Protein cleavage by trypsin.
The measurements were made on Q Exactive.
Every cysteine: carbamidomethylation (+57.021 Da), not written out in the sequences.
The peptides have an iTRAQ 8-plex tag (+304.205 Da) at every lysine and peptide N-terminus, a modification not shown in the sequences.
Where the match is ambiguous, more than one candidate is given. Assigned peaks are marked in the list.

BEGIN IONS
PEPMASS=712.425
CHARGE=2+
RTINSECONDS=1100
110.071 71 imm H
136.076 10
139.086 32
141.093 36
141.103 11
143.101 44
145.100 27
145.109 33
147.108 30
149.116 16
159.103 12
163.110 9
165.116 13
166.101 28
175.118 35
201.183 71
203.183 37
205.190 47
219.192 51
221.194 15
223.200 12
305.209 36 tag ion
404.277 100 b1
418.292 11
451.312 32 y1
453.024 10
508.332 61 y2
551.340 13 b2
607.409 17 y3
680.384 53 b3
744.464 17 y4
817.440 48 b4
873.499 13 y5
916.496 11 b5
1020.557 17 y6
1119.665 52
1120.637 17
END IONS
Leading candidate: VFEHVGK 99%
Chemical formula: C52[13C]14H106N16[15N]2O16; Matched intensity: 43%; Backbone bonds with an ion: 6 of 6; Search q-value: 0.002; Measured neutral mass: 1422.835 Da; Residues the ladder does not order: none